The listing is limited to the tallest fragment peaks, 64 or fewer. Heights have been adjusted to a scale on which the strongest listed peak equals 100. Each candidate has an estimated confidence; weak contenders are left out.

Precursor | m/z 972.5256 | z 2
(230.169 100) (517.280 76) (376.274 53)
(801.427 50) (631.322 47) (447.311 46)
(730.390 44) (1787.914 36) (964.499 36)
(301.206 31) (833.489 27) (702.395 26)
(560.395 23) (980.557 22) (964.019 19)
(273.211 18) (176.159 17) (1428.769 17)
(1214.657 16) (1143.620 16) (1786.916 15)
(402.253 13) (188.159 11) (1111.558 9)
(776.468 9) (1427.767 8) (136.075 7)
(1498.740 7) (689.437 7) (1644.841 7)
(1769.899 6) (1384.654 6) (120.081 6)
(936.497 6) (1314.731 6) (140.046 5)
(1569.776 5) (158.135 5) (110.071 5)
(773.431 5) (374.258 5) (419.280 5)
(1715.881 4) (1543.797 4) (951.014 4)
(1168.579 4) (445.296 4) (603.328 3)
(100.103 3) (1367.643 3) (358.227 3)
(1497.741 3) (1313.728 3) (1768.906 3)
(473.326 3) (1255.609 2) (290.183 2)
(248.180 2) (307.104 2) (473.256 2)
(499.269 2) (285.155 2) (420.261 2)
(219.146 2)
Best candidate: [+229.1629]-ATDNVAYFGSEIAK[+229.1629] 99%
Formula: C82[13C]8H140N18[15N]2O27
Monoisotopic mass: 1943.0406 Da
Precursor error: -2.0 ppm
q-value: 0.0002
Protein: procollagen-proline 4-dioxygenase (NEMVEDRAFT_v1g120225, A7SJ24)
Neutral mass: 1943.037 Da
Peak identities:
(230.169 100)(intact tag) (517.280 76)(b3) (376.274 53)(y1)
(801.427 50)(b6) (631.322 47)(b4) (447.311 46)(y2)
(730.390 44)(b5) (1787.914 36)(none) (964.499 36)(b7)
(301.206 31)(b1) (833.489 27)(y6) (702.395 26)(a5)
(560.395 23)(y3) (980.557 22)(y7) (964.019 19)(p-NH3++)
(273.211 18)(a1) (176.159 17)(none) (1428.769 17)(none)
(1214.657 16)(y9) (1143.620 16)(y8) (1786.916 15)(none)
(402.253 13)(b2) (188.159 11)(none) (1111.558 9)(b8)
(776.468 9)(y5) (1427.767 8)(y11) (136.075 7)(Y immonium)
(1498.740 7)(none) (689.437 7)(y4) (1644.841 7)(none)
(1769.899 6)(none) (1384.654 6)(b11) (120.081 6)(F immonium)
(936.497 6)(a7) (1314.731 6)(none) (140.046 5)(none)
(1569.776 5)(none) (158.135 5)(none) (110.071 5)(none)
(773.431 5)(a6) (374.258 5)(a2) (419.280 5)(none)
(1715.881 4)(none) (1543.797 4)(none) (951.014 4)(none)
(1168.579 4)(b9) (445.296 4)(none) (603.328 3)(a4)
(100.103 3)(none) (1367.643 3)(none) (358.227 3)(none)
(1497.741 3)(b12) (1313.728 3)(y10) (1768.906 3)(none)
(473.326 3)(none) (1255.609 2)(b10) (290.183 2)(none)
(248.180 2)(none) (307.104 2)(none) (473.256 2)(none)
(499.269 2)(b3-H2O) (285.155 2)(NVA internal) (420.261 2)(none)
(219.146 2)(none)

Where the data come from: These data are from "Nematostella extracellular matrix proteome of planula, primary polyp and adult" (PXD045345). Sample source (organism): Nematostella vectensis. Recorded for this sample: material: decellularized mesoglea (extracellular matrix). The digesting enzyme was trypsin. The instrument used was Q Exactive.